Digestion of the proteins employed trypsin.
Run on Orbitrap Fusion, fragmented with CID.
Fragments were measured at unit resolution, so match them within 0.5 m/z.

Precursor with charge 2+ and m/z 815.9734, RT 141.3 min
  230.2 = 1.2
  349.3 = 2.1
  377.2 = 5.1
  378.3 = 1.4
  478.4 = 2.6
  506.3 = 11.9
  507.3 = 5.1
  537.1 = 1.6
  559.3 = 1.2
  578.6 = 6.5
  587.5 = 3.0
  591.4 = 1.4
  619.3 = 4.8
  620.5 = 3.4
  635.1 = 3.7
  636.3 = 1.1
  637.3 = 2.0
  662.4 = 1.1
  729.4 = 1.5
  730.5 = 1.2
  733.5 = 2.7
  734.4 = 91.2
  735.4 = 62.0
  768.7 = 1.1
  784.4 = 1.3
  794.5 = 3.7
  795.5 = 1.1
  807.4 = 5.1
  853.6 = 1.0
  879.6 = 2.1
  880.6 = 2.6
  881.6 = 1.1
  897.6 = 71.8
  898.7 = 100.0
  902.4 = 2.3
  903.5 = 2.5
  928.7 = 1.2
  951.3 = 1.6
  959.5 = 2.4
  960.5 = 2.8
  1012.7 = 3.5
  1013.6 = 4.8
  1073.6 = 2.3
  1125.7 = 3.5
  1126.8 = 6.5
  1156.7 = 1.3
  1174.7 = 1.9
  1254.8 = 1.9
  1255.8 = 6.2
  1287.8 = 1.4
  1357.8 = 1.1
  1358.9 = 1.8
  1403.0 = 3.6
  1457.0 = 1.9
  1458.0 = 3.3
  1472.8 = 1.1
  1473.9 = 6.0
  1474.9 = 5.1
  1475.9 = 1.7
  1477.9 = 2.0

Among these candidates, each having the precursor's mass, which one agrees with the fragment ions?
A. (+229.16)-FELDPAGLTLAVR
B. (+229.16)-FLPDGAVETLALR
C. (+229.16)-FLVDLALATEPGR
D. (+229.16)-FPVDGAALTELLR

Which one? A, (+229.16)-FELDPAGLTLAVR.

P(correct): 0.99
Fragment ions: 897.6 = y9; 1012.7 = y10; 1125.7 = y11; 377.2 = b1; 506.3 = b2; 619.3 = b3; 734.4 = b4; 902.4 = b6; 959.5 = b7; 879.6 = y9-18; 880.6 = y9-17; 349.3 = a1; 478.4 = a2; 591.4 = a3; 378.3 = b1 M+1; 507.3 = b2 M+1; 881.6 = y9-17 M+1